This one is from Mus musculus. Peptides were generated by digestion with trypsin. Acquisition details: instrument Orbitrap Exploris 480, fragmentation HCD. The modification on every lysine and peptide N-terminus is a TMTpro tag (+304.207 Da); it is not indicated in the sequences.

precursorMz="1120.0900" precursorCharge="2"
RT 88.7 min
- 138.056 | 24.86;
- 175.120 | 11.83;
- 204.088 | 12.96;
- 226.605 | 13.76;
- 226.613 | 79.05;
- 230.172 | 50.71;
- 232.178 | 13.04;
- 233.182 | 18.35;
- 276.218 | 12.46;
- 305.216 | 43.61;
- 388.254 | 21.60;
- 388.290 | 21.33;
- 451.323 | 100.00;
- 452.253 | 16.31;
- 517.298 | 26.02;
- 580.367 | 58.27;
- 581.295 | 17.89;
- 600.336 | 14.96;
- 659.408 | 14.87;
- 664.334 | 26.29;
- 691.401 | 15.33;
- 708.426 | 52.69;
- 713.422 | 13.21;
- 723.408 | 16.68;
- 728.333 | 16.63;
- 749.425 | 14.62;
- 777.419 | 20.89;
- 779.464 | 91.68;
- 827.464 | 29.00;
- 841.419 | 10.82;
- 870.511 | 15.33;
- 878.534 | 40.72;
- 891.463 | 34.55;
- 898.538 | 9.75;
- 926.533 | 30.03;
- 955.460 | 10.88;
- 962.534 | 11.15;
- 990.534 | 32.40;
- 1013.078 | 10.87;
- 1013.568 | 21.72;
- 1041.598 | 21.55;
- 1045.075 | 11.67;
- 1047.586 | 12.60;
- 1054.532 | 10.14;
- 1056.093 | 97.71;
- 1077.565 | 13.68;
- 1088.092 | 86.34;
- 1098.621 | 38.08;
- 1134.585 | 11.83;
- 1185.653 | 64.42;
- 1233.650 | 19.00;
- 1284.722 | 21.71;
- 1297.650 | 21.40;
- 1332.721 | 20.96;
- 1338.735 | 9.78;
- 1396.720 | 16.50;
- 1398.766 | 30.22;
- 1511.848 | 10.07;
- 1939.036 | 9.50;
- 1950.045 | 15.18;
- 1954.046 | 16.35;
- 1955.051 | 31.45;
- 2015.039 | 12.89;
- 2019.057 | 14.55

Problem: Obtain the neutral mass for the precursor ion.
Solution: 2238.165 Da [(m/z − 1.00728) × 2].

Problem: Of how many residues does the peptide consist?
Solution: Length: 14 residues.

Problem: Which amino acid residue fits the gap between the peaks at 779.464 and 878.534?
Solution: Observed difference: 99.070. Matching residue: valine (V). Residue mass: 99.068.

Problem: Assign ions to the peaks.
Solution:
451.323: y1
580.367: y2
708.426: y3
779.464: y4
878.534: y5
1041.598: y6
1098.621: y7
1185.653: y8
1284.722: y9
1398.766: y10
1511.848: y11
452.253: b1
581.295: b2
728.333: b3
841.419: b4
955.460: b5
1054.532: b6
691.401: y3-NH3
517.298: b2-CH4SO
664.334: b3-CH4SO
777.419: b4-CH4SO
891.463: b5-CH4SO
990.534: b6-CH4SO
1077.565: b7-CH4SO
1134.585: b8-CH4SO
1297.650: b9-CH4SO
1396.720: b10-CH4SO
1088.092: p-CH4SO^2
305.216: tag ion

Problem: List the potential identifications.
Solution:
- M[Oxidation]EM[Oxidation]INVSGYVAQEK [secure, 99%]

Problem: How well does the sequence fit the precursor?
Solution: The error is +5.9 ppm relative to the theoretical m/z of 1120.0833.